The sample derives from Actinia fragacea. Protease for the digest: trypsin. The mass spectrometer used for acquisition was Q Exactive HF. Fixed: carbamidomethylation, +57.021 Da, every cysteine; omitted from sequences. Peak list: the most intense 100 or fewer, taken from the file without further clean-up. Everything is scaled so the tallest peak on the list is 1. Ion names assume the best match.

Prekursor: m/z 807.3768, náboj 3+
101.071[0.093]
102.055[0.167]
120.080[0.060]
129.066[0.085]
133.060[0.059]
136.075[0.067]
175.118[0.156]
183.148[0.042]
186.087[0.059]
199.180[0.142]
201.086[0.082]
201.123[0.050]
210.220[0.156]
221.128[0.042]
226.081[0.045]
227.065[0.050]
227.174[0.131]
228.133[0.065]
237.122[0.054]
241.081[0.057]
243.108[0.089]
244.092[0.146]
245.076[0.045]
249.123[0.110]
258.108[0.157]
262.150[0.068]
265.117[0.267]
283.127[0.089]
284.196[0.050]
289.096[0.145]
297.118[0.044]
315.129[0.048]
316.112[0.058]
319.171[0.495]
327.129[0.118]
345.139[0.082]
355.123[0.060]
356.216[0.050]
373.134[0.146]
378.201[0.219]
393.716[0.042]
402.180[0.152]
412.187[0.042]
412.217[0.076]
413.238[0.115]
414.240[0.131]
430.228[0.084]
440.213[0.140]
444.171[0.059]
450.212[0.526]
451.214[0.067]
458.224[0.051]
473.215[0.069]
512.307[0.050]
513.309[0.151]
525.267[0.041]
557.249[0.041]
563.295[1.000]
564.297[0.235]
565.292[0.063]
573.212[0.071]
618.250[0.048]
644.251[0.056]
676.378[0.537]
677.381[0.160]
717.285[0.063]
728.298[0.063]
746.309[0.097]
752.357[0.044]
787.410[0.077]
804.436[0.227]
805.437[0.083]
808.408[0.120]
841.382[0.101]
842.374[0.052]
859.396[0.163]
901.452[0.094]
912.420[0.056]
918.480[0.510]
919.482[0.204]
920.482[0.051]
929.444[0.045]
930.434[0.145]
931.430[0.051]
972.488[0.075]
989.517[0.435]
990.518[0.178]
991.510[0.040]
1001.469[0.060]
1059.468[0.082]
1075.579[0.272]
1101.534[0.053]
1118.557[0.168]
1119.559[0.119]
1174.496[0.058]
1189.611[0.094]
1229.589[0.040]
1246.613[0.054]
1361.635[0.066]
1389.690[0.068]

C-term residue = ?
Arginine, R.

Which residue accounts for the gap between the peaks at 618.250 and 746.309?
The spacing of 128.059 matches glutamine (Q), whose residue mass is 128.059.

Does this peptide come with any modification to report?
Modifications to report: none.

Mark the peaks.
175.118 y1
262.150 y2
319.171 y3
450.212 y4
563.295 y5
676.378 y6
804.436 y7
918.480 y8
989.517 y9
1118.557 y10
1246.613 y11
1361.635 y12
129.066 b2
258.108 b3
345.139 b4
458.224 b5
618.250 b6
746.309 b7
859.396 b8
930.434 b9
1059.468 b10
1174.496 b11
787.410 y7-NH3
393.716 y7-H2O++
901.452 y8-NH3
972.488 y9-NH3
1101.534 y10-NH3
1229.589 y11-NH3
327.129 b4-H2O
440.213 b5-H2O
728.298 b7-H2O
841.382 b8-H2O
842.374 b8-NH3
912.420 b9-H2O
101.071 a2
430.228 a5
186.087 internal AN
199.180 internal IL-CO
201.086 internal AE
201.123 internal SI
227.065 internal ED-H2O
227.174 internal IL
243.108 internal NQ
244.092 internal DQ
245.076 internal ED
289.096 internal CQ
297.118 internal EAN-H2O
315.129 internal EAN
316.112 internal AED
355.123 internal EDQ-H2O
373.134 internal EDQ
402.180 internal ICQ
444.171 internal AEDQ
473.215 internal CQLA
102.055 E immonium
451.214 y4 13C
564.297 y5 13C
677.381 y6 13C
805.437 y7 13C
919.482 y8 13C
920.482 y8 13C2
931.430 b9 13C
990.518 y9 13C
1119.559 y10 13C

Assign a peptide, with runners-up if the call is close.
- AGESICQLAEDQEANQILMGSR (confident)

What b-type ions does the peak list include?
b2, b3, b4, b5, b6, b7, b8, b9, b10 and b11.

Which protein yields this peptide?
Universal stress protein A-like protein (LOC116304095, A0A6P8ITR2, Actinia tenebrosa), residues 100 to 121.